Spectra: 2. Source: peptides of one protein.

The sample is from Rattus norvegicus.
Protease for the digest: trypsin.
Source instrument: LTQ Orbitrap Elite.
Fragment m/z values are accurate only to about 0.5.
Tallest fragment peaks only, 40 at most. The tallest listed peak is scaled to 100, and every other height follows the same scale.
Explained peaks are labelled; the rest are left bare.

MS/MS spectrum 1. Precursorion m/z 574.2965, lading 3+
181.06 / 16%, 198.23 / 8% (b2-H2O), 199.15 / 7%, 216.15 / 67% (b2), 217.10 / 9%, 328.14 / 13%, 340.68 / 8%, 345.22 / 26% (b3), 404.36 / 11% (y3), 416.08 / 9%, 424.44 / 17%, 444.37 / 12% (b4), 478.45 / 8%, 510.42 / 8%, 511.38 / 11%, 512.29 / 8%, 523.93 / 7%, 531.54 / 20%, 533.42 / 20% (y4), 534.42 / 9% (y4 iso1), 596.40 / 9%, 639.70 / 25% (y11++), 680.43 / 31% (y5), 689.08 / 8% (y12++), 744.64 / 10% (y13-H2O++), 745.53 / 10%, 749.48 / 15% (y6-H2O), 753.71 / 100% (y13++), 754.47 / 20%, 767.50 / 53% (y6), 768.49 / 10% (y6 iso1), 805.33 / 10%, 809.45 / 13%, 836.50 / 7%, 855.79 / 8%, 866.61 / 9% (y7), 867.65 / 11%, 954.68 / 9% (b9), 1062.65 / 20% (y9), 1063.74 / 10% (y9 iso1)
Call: SQEVSKPVVSFEQEK - near certain

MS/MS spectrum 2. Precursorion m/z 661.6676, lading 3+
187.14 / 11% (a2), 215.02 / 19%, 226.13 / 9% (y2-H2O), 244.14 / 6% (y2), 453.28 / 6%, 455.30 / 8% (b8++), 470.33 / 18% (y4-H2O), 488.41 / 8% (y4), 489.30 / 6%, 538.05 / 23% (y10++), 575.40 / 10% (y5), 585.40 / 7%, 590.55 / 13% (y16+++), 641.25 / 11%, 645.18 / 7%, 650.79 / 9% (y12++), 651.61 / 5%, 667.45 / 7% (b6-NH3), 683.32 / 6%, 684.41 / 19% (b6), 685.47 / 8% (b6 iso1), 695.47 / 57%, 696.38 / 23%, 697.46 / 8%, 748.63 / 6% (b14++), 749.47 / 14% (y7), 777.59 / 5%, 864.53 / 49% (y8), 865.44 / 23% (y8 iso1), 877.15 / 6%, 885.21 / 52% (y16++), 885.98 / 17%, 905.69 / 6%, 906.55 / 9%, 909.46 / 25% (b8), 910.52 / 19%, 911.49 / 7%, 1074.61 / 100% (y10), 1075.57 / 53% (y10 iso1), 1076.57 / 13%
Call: DVPKPM(+15.99)PQPIDSSSPFPK - near certain

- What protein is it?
  Caprin family member 2 (Caprin2, A0ABK0M449).

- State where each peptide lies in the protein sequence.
  SQEVSKPVVSFEQEK (435-449), DVPKPMPQPIDSSSPFPK (592-609).

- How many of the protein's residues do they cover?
  Covered: 33 of 1119 residues = 3%.